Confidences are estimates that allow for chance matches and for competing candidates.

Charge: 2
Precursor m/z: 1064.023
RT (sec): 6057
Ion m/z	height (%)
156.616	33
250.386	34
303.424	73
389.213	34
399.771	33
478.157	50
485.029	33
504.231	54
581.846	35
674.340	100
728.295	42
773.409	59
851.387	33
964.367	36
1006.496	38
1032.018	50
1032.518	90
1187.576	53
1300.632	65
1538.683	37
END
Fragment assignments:
  389.213 y3
  504.231 y4
  674.340 y6
  773.409 y7
  1187.576 y11
  478.157 b4
  728.295 b6
  1032.018 precursor-CH4SO++
  1032.518 precursor-CH4SO++ isotope
Interpretation: SM(+15.99)QDLHVIEDAVVGIDNQK
How sure: 0.90
Mods: oxidation on M2
Calculated mass: 2126.0314 Da
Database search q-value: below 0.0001
Protein's organism: Bacillus atrophaeus
Neutral mass: 2126.031 Da

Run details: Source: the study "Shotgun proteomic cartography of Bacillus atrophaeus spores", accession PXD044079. Species sampled: Bacillus atrophaeus ATCC 9372. Conditions of this sample: strain: ATCC 9372; material: spores; extract: SDS-PAGE single band, trypsin digest. Proteins were proteolysed with trypsin. Instrument: Q Exactive HF.